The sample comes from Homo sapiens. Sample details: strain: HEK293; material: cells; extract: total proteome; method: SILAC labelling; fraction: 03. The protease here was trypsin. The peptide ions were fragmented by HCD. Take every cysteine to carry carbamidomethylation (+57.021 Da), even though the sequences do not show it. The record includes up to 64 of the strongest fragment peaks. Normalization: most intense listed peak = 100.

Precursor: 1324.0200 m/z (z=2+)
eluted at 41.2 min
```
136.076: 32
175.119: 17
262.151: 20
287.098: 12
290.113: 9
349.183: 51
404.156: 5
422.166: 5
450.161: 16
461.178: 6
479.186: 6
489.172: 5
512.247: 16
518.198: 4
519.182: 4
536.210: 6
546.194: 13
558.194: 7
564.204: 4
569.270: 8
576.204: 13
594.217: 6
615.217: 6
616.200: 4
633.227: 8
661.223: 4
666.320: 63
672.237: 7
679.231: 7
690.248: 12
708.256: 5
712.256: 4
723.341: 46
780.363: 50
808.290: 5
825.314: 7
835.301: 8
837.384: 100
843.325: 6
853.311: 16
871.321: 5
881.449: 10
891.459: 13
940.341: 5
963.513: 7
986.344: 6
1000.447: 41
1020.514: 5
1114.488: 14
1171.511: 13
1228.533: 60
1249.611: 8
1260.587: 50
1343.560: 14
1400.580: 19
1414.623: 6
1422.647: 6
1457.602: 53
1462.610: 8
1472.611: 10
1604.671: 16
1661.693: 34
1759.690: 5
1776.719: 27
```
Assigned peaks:
imm Y: 136.076
y1: 175.119
y2: 262.151
internal GGGD: 287.098
b3-H2O: 290.113
y3: 349.183
b5-H2O: 404.156
b5: 422.166
b6-H2O: 461.178
b6: 479.186
y4: 512.247
y5: 569.270
b7-H2O: 576.204
b7: 594.217
b8-H2O: 633.227
y6: 666.320
b9-H2O: 690.248
b9: 708.256
y7: 723.341
y8: 780.363
y9: 837.384
a10: 843.325
b10-H2O: 853.311
b10: 871.321
b11: 986.344
y10: 1000.447
y11: 1114.488
y12: 1171.511
y13: 1228.533
y14: 1343.560
y15: 1400.580
y16: 1457.602
y17: 1604.671
y18: 1661.693
y19-NH3: 1759.690
y19: 1776.719
Peptide candidates:
#1 GSYGGGDGGYN[Deamidated]GFGGDGGNYGGGPGYSSR | very high
Modifications: deamidation on N11; Chemical formula: C111H147N33O44; Theoretical neutral mass: 2646.0280 Da; Precursor mass error: -1.0 ppm; Bonds covered: 23 of 28; Source protein: Heterogeneous nuclear ribonucleoprotein A3 (HNRNPA3, P51991); Protein's organism: Homo sapiens; Neutral mass: 2646.025 Da